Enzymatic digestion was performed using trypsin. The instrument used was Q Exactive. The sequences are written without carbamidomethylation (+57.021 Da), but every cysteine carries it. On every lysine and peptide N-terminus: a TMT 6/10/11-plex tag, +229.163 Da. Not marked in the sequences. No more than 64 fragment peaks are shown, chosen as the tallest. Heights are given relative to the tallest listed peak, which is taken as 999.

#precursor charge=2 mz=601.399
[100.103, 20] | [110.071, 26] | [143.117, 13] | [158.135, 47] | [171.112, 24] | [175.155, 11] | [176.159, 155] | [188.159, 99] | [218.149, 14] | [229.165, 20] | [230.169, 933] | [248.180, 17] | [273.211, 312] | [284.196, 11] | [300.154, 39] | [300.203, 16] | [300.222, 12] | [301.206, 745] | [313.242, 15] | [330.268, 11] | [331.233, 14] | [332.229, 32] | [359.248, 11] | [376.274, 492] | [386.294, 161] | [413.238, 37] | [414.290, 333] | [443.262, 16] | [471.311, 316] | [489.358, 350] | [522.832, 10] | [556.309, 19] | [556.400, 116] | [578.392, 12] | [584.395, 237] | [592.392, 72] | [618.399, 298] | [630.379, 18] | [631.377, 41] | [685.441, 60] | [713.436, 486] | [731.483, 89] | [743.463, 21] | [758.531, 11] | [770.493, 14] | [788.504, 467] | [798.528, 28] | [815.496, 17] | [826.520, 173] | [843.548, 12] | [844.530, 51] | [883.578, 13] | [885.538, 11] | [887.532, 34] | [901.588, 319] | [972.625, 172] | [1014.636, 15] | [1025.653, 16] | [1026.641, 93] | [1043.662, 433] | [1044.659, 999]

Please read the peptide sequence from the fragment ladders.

Precursor m/z 601.399, charge 2+, neutral mass 1200.783 Da.

y ladder (C-terminus first), start = water + proton (19.018):
y1 376.274: +357.256 = K(+229.16)
y2 489.358: +113.084 = L/I
y3 618.399: +129.041 = E
y4 731.483: +113.084 = L/I
y5 788.504: +57.021 = G
y6 901.588: +113.084 = L/I
From the final y ion to the whole peptide (MH+): 300.20 = A with the terminal +229.16

b series, N-terminal residue first, counted from a proton (1.007):
b1 301.206: +300.199 = A with the terminal +229.16
b2 414.290: +113.084 = L/I
b3 471.311: +57.021 = G
b4 584.395: +113.084 = L/I
b5 713.436: +129.041 = E
b6 826.520: +113.084 = L/I
Remainder from the last b ion to MH+ minus water: 357.26 = K(+229.16)

With a calculated mass of 1200.785 Da, AIGIEIK is the matched peptide. The mass differences alone cannot distinguish L from I.

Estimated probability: 99%
Annotation: IG-CO internal 143.117; IG internal 171.112; cleaved tag 230.169; a_1 273.211; IGI internal 284.196; GIE internal 300.154; b_1 301.206; y_1-NH3 359.248; y_1 376.274; a_2 386.294; IGIE internal 413.238; b_2 414.290; b_3 471.311; y_2 489.358; a_4 556.400; b_4 584.395; precursor-H2O(2+) 592.392; y_3 618.399; a_5 685.441; b_5 713.436; y_4 731.483; y_5-H2O 770.493; y_5 788.504; a_6 798.528; b_6 826.520; y_6-H2O 883.578; y_6 901.588